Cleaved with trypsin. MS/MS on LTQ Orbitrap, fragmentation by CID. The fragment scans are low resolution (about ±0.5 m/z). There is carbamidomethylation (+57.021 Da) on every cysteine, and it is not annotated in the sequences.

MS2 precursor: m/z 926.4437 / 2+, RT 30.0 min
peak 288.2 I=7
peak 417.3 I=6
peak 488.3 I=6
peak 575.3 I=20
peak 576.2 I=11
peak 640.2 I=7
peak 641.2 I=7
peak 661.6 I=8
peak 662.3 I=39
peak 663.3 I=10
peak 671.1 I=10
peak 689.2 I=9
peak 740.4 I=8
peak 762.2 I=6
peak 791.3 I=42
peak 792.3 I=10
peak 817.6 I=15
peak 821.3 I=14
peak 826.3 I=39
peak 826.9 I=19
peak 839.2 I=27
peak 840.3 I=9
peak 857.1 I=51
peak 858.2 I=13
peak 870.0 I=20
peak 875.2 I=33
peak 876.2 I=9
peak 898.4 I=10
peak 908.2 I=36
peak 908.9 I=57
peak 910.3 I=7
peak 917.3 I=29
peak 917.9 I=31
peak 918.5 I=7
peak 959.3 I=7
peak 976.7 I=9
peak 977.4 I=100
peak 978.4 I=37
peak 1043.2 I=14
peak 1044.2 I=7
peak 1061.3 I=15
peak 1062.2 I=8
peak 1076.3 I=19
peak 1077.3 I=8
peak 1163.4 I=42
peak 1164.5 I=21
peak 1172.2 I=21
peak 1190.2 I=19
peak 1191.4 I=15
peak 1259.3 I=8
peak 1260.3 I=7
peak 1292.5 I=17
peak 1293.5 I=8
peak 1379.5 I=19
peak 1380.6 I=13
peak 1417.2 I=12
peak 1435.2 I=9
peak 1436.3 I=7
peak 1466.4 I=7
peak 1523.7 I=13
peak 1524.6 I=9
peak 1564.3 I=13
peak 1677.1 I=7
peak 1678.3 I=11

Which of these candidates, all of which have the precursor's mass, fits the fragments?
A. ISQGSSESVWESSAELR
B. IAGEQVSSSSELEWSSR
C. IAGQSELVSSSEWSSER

A, sequence ISQGSSESVWESSAELR. Per candidate, the matched b and y ions number 22 for A, 1 for B and 1 for C.

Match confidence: near certain
Ion assignments: y8 (977.4), y10 (1163.4), y7 (791.3), y15++ (826.3), y6 (662.3), y8 isotope (978.4), b9 (875.2), parent-H2O++ (917.3), y10 isotope (1164.5), y5 (575.3), y16++ (870.0), b11 (1190.2), y12 (1379.5), y9 (1076.3), y11 (1292.5), b10 (1061.3), b11 isotope (1191.4), y12 isotope (1380.6), y14 (1523.7), b15 (1564.3), b7-H2O (671.1), y7 isotope (792.3), y6 isotope (663.3), y14 isotope (1524.6), b7 (689.2), b9 isotope (876.2), b12-H2O (1259.3), y11 isotope (1293.5), b10 isotope (1062.2), y9 isotope (1077.3), y13 (1466.4), y2 (288.2), y8-H2O (959.3), y3 (417.3), y14++ (762.2), y4 (488.3)